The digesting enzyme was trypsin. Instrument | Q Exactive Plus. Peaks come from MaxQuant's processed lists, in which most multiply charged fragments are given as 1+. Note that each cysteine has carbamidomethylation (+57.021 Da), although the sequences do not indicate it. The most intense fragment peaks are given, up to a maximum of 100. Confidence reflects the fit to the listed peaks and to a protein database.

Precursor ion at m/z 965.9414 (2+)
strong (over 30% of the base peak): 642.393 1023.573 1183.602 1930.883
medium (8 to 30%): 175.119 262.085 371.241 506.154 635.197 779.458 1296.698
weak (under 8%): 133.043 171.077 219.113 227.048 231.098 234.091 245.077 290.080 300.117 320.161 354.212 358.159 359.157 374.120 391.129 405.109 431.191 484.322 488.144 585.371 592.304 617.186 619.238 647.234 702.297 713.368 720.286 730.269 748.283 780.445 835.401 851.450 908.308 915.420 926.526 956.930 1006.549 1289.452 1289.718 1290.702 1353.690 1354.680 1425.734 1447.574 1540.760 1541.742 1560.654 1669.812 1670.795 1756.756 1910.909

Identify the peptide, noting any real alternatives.
TCEDELCPFHGTLPVR - 99%

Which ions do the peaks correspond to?
175.119 y(1), 371.241 y(3), 484.322 y(4), 585.371 y(5), 642.393 y(6), 779.458 y(7), 926.526 y(8), 1023.573 y(9), 1183.602 y(10), 592.304 y(10)^2, 1296.698 y(11), 1425.734 y(12), 713.368 y(12)^2, 1540.760 y(13), 1669.812 y(14), 835.401 y(14)^2, 915.420 y(15)^2, 262.085 b(2), 391.129 b(3), 506.154 b(4), 635.197 b(5), 748.283 b(6), 908.308 b(7), 1447.574 b(12), 1560.654 b(13), 1756.756 b(15), 354.212 y(3)-17, 1006.549 y(9)-17, 488.144 b(4)-18, 617.186 b(5)-18, 730.269 b(6)-18, 234.091 a(2), 720.286 a(6), 956.930 p-18^2, 1930.883 p, 245.077 int. ED, 290.080 int. CE, 358.159 int. DEL, 374.120 int. EDE, 405.109 int. CED, 133.043 imm C(cam)

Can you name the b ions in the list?
b2, b3, b4, b5, b6, b7, b12, b13 and b15.

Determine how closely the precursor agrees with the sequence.
Referenced to the computed m/z of 965.9429, the error is -1.6 ppm.